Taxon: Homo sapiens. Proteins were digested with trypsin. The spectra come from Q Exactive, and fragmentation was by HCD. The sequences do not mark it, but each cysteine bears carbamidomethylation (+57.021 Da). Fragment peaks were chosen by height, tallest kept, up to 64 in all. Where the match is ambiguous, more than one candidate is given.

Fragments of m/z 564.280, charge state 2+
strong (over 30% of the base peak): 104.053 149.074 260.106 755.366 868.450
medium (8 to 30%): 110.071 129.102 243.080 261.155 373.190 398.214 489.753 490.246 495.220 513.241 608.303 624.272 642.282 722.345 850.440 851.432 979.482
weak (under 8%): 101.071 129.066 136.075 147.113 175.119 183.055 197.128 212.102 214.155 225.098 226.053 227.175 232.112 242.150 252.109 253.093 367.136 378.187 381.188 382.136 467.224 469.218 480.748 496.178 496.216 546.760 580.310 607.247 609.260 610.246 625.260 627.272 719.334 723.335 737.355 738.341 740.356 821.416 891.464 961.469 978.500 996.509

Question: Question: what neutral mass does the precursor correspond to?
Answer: With 1.00728 as the proton mass, (m/z − 1.00728) × 2 = 1126.545 Da.

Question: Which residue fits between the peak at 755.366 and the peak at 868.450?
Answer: The gap comes to 113.084. The residue that fits is leucine or isoleucine (L/I), residue mass 113.084.

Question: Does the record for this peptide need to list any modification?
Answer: No, nothing to report.

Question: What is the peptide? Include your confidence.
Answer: MQILEDHNK - 99%

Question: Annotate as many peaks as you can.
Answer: {"260.106": "b(2)", "104.053": "imm. M", "868.450": "y(7)", "755.366": "y(6)", "398.214": "y(3)", "243.080": "b(2)-NH3", "642.282": "y(5)", "513.241": "y(4)", "979.482": "y(8)-NH3", "373.190": "b(3)", "261.155": "y(2)", "129.102": "y(1)-H2O", "489.753": "y(8)-H2O++", "110.071": "imm. H", "490.246": "y(8)-NH3++", "850.440": "y(7)-H2O", "495.220": "int LEDH", "624.272": "y(5)-H2O", "851.432": "y(7)-NH3", "252.109": "int HN", "737.355": "y(6)-H2O", "214.155": "int QI-CO", "253.093": "int DH", "232.112": "a(2)", "996.509": "y(8)", "738.341": "y(6)-NH3", "147.113": "y(1)", "381.188": "y(3)-NH3", "496.178": "int EDHN", "382.136": "int EDH", "978.500": "y(8)-H2O", "496.216": "y(4)-NH3", "101.071": "imm. Q", "242.150": "int QI", "625.260": "y(5)-NH3", "227.175": "int IL", "225.098": "int DH-CO", "367.136": "int DHN", "378.187": "y(6)++"}

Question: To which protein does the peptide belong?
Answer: Dystrophin (DMD, P11532), residues 3576 to 3584; it is shared, with other genes numbering 2.

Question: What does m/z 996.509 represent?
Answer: m/z 996.509 is labelled y(8), which refers to the last 8 residues (QILEDHNK), charge 1+.

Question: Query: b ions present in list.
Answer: b2 and b3.

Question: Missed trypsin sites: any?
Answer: No missed cleavages.